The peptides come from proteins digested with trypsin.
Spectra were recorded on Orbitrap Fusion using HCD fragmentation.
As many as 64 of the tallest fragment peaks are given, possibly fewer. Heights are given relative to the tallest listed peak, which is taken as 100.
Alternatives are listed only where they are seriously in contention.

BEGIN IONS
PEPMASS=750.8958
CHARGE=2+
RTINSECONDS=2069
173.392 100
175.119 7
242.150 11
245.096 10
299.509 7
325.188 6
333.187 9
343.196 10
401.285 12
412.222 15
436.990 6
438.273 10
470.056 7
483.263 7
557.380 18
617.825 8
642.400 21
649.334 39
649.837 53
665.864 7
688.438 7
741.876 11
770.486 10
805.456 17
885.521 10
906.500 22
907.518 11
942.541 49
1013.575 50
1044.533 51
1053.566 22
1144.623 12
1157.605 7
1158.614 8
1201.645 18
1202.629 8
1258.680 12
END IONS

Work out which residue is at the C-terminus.
Arginine, R.

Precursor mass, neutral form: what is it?
1499.777 Da; that is (m/z − 1.00728) times 2.

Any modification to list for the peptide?
No, none to report.

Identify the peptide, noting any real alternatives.
* LGEGMAGDNVGVLLR (near certain)

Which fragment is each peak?
175.12 y(1) | 401.29 y(3) | 557.38 y(5) | 770.49 y(7) | 885.52 y(8) | 942.54 y(9) | 1013.58 y(10) | 1144.62 y(11) | 1201.65 y(12)

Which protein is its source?
Elongation factor Tu (tuf, A0A0D8FWX0), residues 267 to 281.

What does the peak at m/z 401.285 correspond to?
The identity of the m/z 401.285 peak is y(3): the last 3 residues (LLR), charge 1+.